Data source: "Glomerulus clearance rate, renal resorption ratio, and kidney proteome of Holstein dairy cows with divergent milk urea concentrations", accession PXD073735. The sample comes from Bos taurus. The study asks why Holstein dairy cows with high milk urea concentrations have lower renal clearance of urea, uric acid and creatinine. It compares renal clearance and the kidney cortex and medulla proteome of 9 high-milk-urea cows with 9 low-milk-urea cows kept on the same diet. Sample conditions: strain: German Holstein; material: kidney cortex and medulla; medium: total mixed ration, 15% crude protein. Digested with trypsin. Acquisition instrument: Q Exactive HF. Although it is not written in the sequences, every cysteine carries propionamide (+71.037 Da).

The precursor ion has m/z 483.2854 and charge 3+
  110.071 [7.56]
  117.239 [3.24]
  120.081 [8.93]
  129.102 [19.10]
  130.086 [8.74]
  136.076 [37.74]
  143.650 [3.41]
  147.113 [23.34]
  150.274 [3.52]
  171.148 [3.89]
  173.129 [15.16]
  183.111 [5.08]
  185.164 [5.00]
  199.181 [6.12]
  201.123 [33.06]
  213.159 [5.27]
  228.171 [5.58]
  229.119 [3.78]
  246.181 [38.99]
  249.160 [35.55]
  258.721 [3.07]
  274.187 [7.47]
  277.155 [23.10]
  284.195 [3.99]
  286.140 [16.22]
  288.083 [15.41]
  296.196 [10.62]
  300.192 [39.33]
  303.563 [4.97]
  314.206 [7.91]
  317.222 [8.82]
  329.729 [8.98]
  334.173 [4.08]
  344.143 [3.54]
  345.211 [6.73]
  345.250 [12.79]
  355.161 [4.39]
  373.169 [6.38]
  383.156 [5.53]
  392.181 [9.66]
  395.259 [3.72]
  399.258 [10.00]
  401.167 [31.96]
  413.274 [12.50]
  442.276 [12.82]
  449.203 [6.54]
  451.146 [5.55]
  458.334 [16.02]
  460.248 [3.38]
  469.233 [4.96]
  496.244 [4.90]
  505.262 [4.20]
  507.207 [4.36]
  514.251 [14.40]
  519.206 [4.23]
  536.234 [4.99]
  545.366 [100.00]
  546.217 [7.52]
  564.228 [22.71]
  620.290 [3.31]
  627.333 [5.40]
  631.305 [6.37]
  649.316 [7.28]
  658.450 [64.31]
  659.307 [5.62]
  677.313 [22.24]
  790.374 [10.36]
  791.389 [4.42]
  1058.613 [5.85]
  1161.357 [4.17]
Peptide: IYIDDGLISLVVK (prob. 0.99)
PTMs: none | Monoisotopic mass: 1446.8334 Da | Mass error: +0.7 ppm | Explained intensity: 76% | Bonds covered: 11 of 12 | Protein match: Pyruvate kinase (PKLR, A0AAA9SCU3) | Order not fixed by the main ion series: I1-Y2
What each peak is: y5 = 545.366, y6 = 658.450, internal SLV = 300.192, y2 = 246.181, immonium Y = 136.076, a2 = 249.160, internal IS = 201.123, internal IDDG = 401.167, y1 = 147.113, b2 = 277.155, b6 = 677.313, y1-H2O = 129.102, internal DGL = 286.140, y4 = 458.334, internal DDG = 288.083, y3^2+ = 173.129, y3 = 345.250, internal ISLV = 413.274, internal LIS-H2O = 296.196, internal SLVV = 399.258, internal YID = 392.181, y6^2+ = 329.729, y1-NH3 = 130.086, internal LIS = 314.206, a6 = 649.316, y10 = 1058.613, b6-H2O = 659.307, y2-H2O = 228.171, internal LV = 213.159, internal IS-H2O = 183.111, internal LV-CO = 185.164, internal YIDD = 507.207, b4 = 505.262, internal GLI = 284.195, internal ID = 229.119, internal IDD = 344.143, b5 = 620.290